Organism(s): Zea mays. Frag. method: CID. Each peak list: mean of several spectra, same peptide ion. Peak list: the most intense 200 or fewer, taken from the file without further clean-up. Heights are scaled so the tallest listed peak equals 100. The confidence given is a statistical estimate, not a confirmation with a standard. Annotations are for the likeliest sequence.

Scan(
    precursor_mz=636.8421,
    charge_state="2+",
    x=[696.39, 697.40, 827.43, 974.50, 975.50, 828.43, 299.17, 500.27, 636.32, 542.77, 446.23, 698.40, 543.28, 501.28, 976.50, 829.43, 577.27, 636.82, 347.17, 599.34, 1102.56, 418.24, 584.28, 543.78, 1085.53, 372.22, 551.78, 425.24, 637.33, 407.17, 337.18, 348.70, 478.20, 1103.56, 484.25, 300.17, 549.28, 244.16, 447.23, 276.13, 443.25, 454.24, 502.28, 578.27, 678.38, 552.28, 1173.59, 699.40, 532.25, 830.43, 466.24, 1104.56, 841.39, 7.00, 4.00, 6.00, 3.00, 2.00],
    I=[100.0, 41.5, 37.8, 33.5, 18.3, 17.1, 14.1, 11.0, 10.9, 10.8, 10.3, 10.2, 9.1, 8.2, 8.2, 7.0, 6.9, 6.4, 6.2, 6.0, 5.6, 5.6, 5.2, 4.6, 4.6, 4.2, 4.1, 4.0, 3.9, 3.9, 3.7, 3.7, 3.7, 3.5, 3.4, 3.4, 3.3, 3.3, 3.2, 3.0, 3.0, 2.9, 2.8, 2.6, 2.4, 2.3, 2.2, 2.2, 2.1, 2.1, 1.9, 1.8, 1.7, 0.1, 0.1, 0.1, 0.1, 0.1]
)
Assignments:
m/z 244.16: y2
m/z 372.22: y4
m/z 443.25: y5
m/z 500.27: y6
m/z 599.34: y7
m/z 696.39: y8
m/z 348.70: y8++
m/z 827.43: y9
m/z 974.50: y10
m/z 1102.56: y11
m/z 551.78: y11++
m/z 1173.59: y12
m/z 299.17: b3
m/z 446.23: b4
m/z 577.27: b5
m/z 1085.53: y11-NH3
m/z 418.24: a4
m/z 549.28: a5
m/z 636.82: precursor++
m/z 276.13: internal QF
m/z 347.17: internal AQF
m/z 407.17: internal QFM
m/z 478.20: internal AQFM
m/z 300.17: b3 M+1
m/z 447.23: b4 M+1
m/z 552.28: y11++ M+1
m/z 578.27: b5 M+1
m/z 637.33: precursor++ M+1
m/z 697.40: y8 M+1
m/z 698.40: y8 M+2
m/z 699.40: y8 M+3
m/z 828.43: y9 M+1
m/z 829.43: y9 M+2
m/z 830.43: y9 M+3
m/z 975.50: y10 M+1
m/z 976.50: y10 M+2
m/z 1103.56: y11 M+1
m/z 1104.56: y11 M+2
Sequence: VAQFMPVGAGAPK
Chance of being right: 0.99
Also possible: none
PTMs: none
Chemical formula: C58H93N15O15S
Calculated mass: 1271.6696 Da
Matched intensity: 85%
Cleavages seen: 10 of 12
Protein: Glutathione S-transferase 4 (GST4, P46420)
Protein positions: 208-220
Organism: Zea mays